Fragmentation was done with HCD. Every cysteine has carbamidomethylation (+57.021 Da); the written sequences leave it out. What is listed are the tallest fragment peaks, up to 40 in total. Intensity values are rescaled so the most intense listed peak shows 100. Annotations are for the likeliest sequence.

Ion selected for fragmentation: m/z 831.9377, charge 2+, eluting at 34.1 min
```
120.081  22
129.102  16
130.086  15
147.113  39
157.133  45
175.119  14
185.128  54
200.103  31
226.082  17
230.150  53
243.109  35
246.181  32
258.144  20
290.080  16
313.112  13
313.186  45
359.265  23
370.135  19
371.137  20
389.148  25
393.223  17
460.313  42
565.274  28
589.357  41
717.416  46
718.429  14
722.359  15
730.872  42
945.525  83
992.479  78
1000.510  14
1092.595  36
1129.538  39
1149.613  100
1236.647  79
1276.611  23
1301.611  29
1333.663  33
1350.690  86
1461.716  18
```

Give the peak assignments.
F immonium = 120.081, y1-H2O+ = 129.102, y1-NH3+ = 130.086, y1+ = 147.113, a2+ = 157.133, b2+ = 185.128, internal AQ = 200.103, internal QN = 243.109, y2+ = 246.181, b3+ = 313.186, y3+ = 359.265, y4+ = 460.313, y5+ = 589.357, y6+ = 717.416, y13-H2O++ = 730.872, y8+ = 945.525, y9+ = 1092.595, y10+ = 1149.613, y11+ = 1236.647, y12-NH3+ = 1333.663, y12+ = 1350.690, y13-NH3+ = 1461.716

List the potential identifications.
LAQNSGFDLQETLVK (very strong, 99%)

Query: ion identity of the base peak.
m/z 1149.613 represents y10+, namely the last 10 residues (GFDLQETLVK), charge 1+.

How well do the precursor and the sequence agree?
The m/z calculates to 831.9385, so the error is -1.0 ppm.